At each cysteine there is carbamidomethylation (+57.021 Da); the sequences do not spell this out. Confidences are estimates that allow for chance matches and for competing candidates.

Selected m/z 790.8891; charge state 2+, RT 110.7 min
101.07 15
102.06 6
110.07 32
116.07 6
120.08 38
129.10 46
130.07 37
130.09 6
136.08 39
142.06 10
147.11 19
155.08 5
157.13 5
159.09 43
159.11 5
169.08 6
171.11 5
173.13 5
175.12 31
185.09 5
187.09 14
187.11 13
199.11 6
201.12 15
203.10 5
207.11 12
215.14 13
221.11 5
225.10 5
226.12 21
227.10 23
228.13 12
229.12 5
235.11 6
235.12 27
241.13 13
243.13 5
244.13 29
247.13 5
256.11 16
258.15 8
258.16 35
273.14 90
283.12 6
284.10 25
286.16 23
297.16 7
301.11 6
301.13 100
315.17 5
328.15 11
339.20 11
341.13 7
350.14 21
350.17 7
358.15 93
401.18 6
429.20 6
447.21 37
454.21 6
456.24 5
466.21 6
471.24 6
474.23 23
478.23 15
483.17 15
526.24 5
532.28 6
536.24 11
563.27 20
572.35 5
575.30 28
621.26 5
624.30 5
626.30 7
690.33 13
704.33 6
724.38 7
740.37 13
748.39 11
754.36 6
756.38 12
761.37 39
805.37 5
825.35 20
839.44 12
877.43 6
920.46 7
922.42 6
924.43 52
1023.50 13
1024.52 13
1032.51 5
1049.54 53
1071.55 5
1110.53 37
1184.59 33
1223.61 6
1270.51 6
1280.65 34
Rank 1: NWGLSVYADKPETT
ID confidence: firm, 99%
Competing matches: -
Precursor error: +7.5 ppm; Cleavages seen: 10 of 13; From protein: Alpha-1-acid glycoprotein 1 (ORM1, P02763); Position in protein: 139-152; Taxon: Homo sapiens; Precursor neutral mass: 1579.764 Da; Order taken from the database: N1-W2, P11-E12
Fragment ions: 102.06 [y1-18] | 136.08 [Y immonium] | 159.09 [W immonium] | 159.11 [internal-SV-28] | 171.11 [internal-GL] | 173.13 [internal-LS-28] | 187.11 [internal-SV] | 199.11 [internal-PE-28] | 201.12 [internal-LS] | 203.10 [y2-18] | 207.11 [internal-YA-28] | 221.11 [y2] | 227.10 [internal-PE] | 235.11 [internal-YA] | 244.13 [internal-DK] | 258.15 [internal-GLS] | 273.14 [a2] | 283.12 [b2-18] | 284.10 [b2-17] | 301.13 [b2] | 315.17 [internal-ADK] | 328.15 [internal-PET] | 341.13 [b3-17] | 350.14 [internal-YAD] | 350.17 [internal-SVY] | 358.15 [b3] | 429.20 [y4-18] | 447.21 [y4] | 454.21 [b4-17] | 456.24 [internal-KPET] | 471.24 [b4] | 478.23 [internal-YADK] | 575.30 [y5] | 690.33 [y6] | 761.37 [y7] | 924.43 [y8] | 1023.50 [y9] | 1110.53 [y10] | 1223.61 [y11] | 1280.65 [y12]

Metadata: Species of origin: Homo sapiens. Recorded for this sample: material: stimulated saliva; extract: LysC and trypsin digest; method: nano-LC C18 reversed phase, Q Exactive HF, top12 DDA HCD. The fragmentation method was HCD.